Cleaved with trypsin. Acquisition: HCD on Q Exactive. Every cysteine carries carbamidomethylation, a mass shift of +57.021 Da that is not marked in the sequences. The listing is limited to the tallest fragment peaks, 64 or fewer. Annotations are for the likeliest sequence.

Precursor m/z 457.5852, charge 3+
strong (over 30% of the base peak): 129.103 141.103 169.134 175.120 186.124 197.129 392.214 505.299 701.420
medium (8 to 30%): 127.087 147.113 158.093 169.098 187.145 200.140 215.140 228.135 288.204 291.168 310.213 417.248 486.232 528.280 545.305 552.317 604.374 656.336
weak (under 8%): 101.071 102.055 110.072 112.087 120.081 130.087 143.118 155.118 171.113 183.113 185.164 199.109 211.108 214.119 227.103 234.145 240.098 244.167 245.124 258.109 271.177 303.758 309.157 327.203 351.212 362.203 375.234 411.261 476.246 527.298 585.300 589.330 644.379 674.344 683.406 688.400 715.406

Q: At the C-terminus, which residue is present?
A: Arginine, written R.

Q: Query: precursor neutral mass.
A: From (m/z − 1.00728) × 3 we get 1369.734 Da.

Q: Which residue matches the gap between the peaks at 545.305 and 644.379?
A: A difference of 99.074 is observed; it matches valine (V), residue mass 99.068.

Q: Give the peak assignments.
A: y1 = 175.120 | y2 = 288.204 | y3 = 417.248 | y4 = 545.305 | y5 = 644.379 | y6 = 715.406 | b4 = 486.232 | b5 = 585.300 | b6 = 656.336 | y1-NH3 = 158.093 | y2-NH3 = 271.177 | y4-H2O = 527.298 | y4-NH3 = 528.280 | immonium Q = 101.071 | immonium E = 102.055 | immonium R-NH3 = 112.087

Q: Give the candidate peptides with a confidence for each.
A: KNQDVAAVQEIR
Confidence: 99%
Another precursor seems to contribute: NVPVITGSK (2+), giving y1 = 147.113 | b2 = 214.119 | y2 = 234.145 | y3 = 291.168 | y4 = 392.214 | y5 = 505.299 | y7 = 701.420